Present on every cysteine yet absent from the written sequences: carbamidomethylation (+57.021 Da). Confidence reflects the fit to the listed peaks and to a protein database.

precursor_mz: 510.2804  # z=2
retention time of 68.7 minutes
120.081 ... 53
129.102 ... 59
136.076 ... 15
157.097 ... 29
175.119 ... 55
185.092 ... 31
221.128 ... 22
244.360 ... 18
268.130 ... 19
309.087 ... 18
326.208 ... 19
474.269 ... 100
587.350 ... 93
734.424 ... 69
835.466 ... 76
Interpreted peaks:
immonium F 120.081
a2+ 157.097
y1+ 175.119
b2+ 185.092
b3-H2O+ 268.130
y4+ 474.269
y5+ 587.350
y6+ 734.424
y7+ 835.466
Suggested sequence: SPTFLGLER
Match probability: 99%
Lower-ranked matches: none close
Modifications: none; Error: +1.5 ppm; Backbone bonds with an ion: 5 of 8; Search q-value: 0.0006; Residues whose order the peaks leave open: S1-P2, G6-E8

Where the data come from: Source species: Arabidopsis thaliana. Sample details: material: seedlings; genotype: expressing LTi6b-GFP; treatment: control bait LTi6b-GFP; time: 10 days old; extract: GFP-Trap immunoprecipitation, on-bead trypsin digest. The protein sample was treated with trypsin for digestion. MS instrument: Q Exactive | fragmentation: HCD.